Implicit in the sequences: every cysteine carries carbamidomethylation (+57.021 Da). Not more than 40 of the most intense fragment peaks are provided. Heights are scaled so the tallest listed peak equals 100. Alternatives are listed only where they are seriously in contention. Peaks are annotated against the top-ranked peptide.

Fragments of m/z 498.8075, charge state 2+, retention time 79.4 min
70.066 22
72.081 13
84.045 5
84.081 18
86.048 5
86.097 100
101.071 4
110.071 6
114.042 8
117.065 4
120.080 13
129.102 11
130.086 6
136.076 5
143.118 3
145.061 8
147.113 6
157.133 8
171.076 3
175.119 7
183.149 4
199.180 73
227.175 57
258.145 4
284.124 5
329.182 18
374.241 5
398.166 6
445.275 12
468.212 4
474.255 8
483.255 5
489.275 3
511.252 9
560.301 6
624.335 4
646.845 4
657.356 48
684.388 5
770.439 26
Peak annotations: 147.113 (y1); 374.241 (y3); 445.275 (y4); 560.301 (y5); 657.356 (y6); 329.182 (y6++); 770.439 (y7); 227.175 (b2); 129.102 (y1-H2O); 130.086 (y1-NH3); 199.180 (a2); 284.124 (internal PDA); 398.166 (internal PDAN); 511.252 (internal PDANL); 70.066 (imm. P); 84.081 (imm. K-NH3); 86.097 (imm. L/I)
Peptide: IILPDANLK, secure
Error: -1.1 ppm
Share of listed intensity explained: 77%
Bond coverage: 6 of 8
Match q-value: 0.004
Specificity: one end was not made by the enzyme
Order not shown by the fragments: N7-L8

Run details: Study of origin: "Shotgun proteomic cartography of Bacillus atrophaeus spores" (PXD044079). Origin (species): Bacillus atrophaeus ATCC 9372. Sample details: strain: ATCC 9372; material: spores; extract: SDS-PAGE single band, trypsin digest. Proteins were subjected to digestion with trypsin. Analysis was carried out on Q Exactive HF.